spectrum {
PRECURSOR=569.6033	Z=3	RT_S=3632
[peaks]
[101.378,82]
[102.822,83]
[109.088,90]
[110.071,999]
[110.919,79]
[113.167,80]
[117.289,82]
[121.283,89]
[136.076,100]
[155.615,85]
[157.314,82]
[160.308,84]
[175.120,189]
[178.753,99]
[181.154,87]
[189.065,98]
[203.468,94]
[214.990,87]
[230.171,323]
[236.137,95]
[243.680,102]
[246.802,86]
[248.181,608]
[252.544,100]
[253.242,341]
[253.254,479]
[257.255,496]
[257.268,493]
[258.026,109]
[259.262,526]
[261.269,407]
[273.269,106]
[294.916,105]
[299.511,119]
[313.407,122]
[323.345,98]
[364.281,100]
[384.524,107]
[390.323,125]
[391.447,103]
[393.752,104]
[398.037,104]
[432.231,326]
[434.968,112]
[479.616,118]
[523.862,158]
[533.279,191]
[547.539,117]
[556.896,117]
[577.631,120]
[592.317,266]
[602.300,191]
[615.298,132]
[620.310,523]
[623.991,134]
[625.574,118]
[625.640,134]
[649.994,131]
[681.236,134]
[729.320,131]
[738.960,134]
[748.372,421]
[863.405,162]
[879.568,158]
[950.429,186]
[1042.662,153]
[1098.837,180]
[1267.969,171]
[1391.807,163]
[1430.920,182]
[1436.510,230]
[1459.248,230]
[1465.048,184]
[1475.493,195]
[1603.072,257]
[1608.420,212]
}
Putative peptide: (tmt)-SDTSHSDGPFSGQR 90%
Mods: a TMT 6/10/11-plex tag on the N-terminus
Molecular formula: C67[13C]4H108N21[15N]O27
Precursor error: +1.3 ppm
Intensity explained: 26%
Backbone bonds with an ion: 7 of 13
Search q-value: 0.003
Protein: Sushi domain-containing protein (MGAL_10B019997, A0A8B6CKP7)
Protein positions: 64-77
Protein's organism: Mytilus galloprovincialis
Residues the ladder does not order: S1-D2, G8-Q13
Fragment matches: 110.071 = imm(H); 620.310 = b4; 748.372 = y7; 432.231 = b2; 230.171 = intact tag; 592.317 = a4; 602.300 = b4-H2O; 533.279 = b3; 175.120 = y1; 950.429 = y9; 863.405 = y8

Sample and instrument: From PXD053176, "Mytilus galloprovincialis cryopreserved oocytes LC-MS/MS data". Biological source: Mytilus galloprovincialis. The sample: material: oocytes; multiplexed conditions: seawater control, DMSO 1.5 M, ethylene glycol 1.5 M, each cryoprotectant with flash freezing or monitored slow freezing; fraction: 8. Protease for the digest: trypsin. The experiment used LTQ Orbitrap Elite as its mass spectrometer.